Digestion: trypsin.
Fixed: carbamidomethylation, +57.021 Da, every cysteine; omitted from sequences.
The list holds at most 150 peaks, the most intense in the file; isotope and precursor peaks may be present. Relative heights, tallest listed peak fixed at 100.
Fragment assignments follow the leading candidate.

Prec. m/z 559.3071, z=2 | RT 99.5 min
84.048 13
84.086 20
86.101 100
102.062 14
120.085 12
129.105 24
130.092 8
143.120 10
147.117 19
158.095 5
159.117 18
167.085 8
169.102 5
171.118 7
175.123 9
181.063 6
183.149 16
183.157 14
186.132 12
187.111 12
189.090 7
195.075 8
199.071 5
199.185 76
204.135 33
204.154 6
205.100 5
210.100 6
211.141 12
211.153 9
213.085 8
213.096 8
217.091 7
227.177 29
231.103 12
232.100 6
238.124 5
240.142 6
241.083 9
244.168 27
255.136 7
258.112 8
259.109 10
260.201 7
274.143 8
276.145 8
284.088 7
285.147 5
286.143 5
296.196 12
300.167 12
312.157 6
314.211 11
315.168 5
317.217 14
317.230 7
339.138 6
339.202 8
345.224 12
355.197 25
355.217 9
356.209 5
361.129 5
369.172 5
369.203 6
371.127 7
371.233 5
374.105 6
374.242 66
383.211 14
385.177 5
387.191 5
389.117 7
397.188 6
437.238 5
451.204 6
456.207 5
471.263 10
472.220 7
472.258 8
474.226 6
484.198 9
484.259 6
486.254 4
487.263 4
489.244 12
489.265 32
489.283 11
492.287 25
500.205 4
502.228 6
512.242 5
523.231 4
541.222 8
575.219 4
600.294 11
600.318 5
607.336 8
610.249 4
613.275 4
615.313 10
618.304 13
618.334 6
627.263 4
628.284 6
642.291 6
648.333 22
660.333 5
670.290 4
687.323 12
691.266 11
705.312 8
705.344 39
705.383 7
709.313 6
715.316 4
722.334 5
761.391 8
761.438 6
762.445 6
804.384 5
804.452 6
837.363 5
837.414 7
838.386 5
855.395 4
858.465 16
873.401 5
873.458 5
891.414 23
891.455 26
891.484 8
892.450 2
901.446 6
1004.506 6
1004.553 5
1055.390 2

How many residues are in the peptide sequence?
The peptide has 11 residues.

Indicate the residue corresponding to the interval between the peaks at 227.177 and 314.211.
The spacing of 87.034 matches serine (S), whose residue mass is 87.032.

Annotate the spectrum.
  199.185 a2
  374.242 y4
  705.344 y7
  204.135 y2
  489.265 y5
  227.177 b2
  891.455 y9
  317.217 y3
  618.304 y6
  296.196 b3-H2O
  687.323 y7-H2O
  187.111 y2-NH3
  600.294 y6-H2O
  314.211 b3
  274.143 internal-SVS
  1004.506 y10
  286.143 internal-N[Deamidated]GL
  892.450 y9 M+1

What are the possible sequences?
LLSVSEN[Deamidated]GLGK (confident)